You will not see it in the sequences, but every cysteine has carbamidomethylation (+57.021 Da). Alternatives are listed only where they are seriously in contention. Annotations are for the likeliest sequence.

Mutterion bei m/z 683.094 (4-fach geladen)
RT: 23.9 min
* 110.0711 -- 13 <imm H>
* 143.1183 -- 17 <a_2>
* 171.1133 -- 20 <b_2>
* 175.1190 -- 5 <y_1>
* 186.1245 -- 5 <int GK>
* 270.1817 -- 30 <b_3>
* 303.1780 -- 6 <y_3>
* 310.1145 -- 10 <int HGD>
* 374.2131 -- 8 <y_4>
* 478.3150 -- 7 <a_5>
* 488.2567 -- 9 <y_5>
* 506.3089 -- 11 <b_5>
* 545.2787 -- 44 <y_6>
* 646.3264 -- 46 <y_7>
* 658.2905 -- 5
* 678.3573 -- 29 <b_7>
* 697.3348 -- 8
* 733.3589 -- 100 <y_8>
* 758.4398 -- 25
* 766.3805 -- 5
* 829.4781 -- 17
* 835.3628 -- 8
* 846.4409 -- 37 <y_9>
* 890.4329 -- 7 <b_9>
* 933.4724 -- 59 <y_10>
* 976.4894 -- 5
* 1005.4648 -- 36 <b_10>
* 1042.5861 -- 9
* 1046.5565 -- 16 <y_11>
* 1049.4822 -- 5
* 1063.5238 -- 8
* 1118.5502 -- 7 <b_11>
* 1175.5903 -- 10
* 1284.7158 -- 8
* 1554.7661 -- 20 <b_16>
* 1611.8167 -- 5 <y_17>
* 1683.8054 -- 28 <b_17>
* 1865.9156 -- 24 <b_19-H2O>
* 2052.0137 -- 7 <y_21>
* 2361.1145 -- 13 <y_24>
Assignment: AVVVHGDPDDLGKGGHELSLSTGNAGAR (very high, 99%)
Formula: C114H185N37O41
Calculated monoisotopic mass: 2728.3529 Da
Bonds covered: 19 of 27
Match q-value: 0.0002
Taxon: Cucumis melo
Measured neutral mass: 2728.347 Da
Residues whose order the peaks leave open: A1-V2, G6-D7, P8-D9, G12-H16, G26-A27

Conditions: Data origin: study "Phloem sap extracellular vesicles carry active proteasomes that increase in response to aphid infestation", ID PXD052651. Species of origin: Cucumis melo var. momordica. Sample conditions: material: phloem sap extracellular vesicles. The proteins had been digested by trypsin. The experiment used TripleTOF 5600 as its mass spectrometer.